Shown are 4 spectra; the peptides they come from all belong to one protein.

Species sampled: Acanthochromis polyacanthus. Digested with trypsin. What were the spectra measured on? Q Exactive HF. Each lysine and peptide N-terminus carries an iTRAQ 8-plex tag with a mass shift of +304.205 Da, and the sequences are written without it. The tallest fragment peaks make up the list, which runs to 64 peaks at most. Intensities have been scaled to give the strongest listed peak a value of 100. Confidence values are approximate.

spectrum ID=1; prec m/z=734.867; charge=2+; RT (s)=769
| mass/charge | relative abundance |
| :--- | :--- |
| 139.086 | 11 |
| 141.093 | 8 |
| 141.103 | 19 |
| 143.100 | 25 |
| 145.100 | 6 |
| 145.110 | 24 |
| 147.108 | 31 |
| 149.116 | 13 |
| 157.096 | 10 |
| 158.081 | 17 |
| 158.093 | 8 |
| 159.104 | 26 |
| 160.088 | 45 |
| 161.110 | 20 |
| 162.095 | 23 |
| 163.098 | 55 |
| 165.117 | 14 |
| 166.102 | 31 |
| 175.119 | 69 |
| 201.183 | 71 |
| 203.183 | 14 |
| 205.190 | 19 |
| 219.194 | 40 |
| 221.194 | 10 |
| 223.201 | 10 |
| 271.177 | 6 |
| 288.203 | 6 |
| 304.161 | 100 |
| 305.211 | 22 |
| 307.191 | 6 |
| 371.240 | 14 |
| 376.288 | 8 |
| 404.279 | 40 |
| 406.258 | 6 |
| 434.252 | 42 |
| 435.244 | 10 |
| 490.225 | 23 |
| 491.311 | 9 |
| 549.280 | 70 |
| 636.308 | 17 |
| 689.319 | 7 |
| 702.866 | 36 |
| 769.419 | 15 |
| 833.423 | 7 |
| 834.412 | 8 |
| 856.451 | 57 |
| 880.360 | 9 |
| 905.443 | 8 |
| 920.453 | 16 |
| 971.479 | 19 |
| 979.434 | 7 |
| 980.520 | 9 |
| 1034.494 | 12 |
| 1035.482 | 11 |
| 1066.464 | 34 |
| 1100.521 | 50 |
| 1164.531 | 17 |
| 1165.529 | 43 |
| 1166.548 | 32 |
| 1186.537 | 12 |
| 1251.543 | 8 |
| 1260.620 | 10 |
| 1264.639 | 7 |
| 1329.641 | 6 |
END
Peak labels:
- 175.119: y1
- 288.203: y2
- 435.244: y3
- 833.423: y7
- 920.453: y8
- 1035.482: y9
- 434.252: b1
- 549.280: b2
- 636.308: b3
- 834.412: b5
- 905.443: b6
- 1034.494: b7
- 158.093: y1-NH3
- 271.177: y2-NH3
- 371.240: y3-CH4SO
- 769.419: y7-CH4SO
- 856.451: y8-CH4SO
- 971.479: y9-CH4SO
- 406.258: a1
- 702.866: prec-CH4SO++
- 305.211: intact tag
Proposed peptides:
1. EDSPTAEM[+15.9949]IR, secure

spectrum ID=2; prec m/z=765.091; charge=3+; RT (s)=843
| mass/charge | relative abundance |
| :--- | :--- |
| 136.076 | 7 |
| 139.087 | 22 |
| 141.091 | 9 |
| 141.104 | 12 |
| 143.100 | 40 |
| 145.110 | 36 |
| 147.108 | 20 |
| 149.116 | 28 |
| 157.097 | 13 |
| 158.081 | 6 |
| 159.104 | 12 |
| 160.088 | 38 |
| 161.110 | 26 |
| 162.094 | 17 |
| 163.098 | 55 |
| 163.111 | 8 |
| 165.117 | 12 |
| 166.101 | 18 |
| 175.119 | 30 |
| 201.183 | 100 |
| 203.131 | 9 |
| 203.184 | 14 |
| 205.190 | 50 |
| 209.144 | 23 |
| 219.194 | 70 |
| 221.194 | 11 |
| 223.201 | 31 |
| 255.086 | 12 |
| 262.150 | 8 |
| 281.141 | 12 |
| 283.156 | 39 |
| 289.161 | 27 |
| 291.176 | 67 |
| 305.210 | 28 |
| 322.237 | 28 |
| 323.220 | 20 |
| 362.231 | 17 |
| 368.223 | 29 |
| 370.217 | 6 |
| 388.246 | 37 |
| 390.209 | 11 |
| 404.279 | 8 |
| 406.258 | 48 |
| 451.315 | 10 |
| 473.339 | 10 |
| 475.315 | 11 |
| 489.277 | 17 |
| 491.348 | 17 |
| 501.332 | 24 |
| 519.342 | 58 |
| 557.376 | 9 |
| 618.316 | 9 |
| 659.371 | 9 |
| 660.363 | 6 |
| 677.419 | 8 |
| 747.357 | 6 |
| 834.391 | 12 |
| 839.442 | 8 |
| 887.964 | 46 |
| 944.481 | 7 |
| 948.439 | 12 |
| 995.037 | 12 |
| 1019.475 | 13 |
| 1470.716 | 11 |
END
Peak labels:
- 175.119: y1
- 262.150: y2
- 390.209: y3
- 489.277: y4
- 618.316: y5
- 747.357: y6
- 834.391: y7
- 948.439: y8
- 1019.475: y9
- 839.442: y12++
- 887.964: y13++
- 406.258: b1
- 519.342: b2
- 501.332: b2-H2O
- 491.348: a2
- 305.210: intact tag
Proposed peptides:
1. TLPPEKANSEEVQSR, secure

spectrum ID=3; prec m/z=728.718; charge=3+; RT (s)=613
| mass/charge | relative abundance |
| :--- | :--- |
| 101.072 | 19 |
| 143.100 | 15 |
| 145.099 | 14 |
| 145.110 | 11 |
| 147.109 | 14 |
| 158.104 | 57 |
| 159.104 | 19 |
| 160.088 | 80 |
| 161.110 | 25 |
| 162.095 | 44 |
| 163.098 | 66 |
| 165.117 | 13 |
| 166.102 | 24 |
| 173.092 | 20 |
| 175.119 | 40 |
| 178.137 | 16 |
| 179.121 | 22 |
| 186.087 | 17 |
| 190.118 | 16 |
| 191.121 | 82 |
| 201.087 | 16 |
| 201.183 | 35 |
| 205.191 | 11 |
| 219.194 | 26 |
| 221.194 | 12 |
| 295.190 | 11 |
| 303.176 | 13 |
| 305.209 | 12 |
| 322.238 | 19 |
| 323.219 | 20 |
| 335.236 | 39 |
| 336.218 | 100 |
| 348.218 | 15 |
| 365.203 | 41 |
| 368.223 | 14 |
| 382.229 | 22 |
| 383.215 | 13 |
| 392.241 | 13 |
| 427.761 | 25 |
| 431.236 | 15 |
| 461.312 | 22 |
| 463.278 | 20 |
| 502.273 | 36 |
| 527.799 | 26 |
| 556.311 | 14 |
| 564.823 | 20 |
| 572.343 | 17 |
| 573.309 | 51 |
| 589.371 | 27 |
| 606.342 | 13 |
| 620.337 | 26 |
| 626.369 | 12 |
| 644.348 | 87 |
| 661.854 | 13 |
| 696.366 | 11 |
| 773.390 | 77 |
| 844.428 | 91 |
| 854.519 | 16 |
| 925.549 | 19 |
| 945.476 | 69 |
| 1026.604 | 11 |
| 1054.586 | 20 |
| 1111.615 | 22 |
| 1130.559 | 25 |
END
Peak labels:
- 175.119: y1
- 303.176: y2
- 431.236: y3
- 502.273: y4
- 573.309: y5
- 644.348: y6
- 773.390: y7
- 844.428: y8
- 945.476: y9
- 1130.559: y11
- 461.312: b1
- 589.371: b2
- 295.190: b2++
- 392.241: b4++
- 854.519: b5
- 427.761: b5++
- 925.549: b6
- 463.278: b6++
- 1054.586: b7
- 527.799: b7++
- 1111.615: b8
- 556.311: b8++
- 620.337: b9++
- 572.343: b2-NH3
- 661.854: b10-H2O++
- 1026.604: a7
- 145.099: internal TA-CO
- 173.092: internal TA
- 186.087: internal GQ
- 201.087: internal AE
- 101.072: imm(Q)
Proposed peptides:
1. RQPPAAEGQTAEAAAQQR, secure

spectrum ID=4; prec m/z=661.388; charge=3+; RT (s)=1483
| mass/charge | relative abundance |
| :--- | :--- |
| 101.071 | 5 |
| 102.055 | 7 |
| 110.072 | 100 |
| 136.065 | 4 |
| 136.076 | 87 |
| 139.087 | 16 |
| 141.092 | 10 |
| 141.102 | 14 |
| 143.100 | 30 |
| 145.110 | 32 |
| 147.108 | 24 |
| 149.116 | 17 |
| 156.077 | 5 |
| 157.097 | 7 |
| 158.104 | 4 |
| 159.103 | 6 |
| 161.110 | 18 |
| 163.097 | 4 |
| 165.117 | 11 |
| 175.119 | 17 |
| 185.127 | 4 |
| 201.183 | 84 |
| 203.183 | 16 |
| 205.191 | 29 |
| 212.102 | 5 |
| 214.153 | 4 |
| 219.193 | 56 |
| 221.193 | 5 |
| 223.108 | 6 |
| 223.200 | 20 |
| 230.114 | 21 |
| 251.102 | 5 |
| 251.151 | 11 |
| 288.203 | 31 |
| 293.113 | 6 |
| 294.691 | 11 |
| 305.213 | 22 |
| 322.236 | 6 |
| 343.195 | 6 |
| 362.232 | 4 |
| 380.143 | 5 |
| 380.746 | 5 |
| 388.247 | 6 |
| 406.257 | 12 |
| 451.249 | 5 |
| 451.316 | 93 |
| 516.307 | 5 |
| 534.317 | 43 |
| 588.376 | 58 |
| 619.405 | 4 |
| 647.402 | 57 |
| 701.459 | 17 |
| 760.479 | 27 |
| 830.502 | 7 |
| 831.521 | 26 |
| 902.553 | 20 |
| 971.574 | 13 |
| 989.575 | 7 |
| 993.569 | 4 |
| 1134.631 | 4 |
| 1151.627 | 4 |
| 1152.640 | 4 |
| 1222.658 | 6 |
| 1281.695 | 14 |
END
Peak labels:
- 451.316: y1
- 588.376: y2
- 294.691: y2++
- 701.459: y3
- 830.502: y4
- 993.569: y5
- 1151.627: y7
- 1222.658: y8
- 406.257: b1
- 534.317: b2
- 647.402: b3
- 760.479: b4
- 831.521: b5
- 902.553: b6
- 989.575: b7
- 1152.640: b8
- 1281.695: b9
- 516.307: b2-H2O
- 971.574: b7-H2O
- 1134.631: b8-H2O
- 619.405: a3
- 185.127: internal LA
- 212.102: internal AAS-H2O
- 223.108: internal SY-CO
- 230.114: internal AAS
- 251.102: internal SY
- 251.151: internal LH
- 293.113: internal YE
- 343.195: internal LAAS
- 380.143: internal SYE
- 101.071: imm(Q)
- 102.055: imm(E)
- 110.072: imm(H)
- 136.076: imm(Y)
- 305.213: intact tag
Proposed peptides:
1. TQILAASYELHK, secure

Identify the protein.
Spectrin beta chain (A0A3Q1EEU2).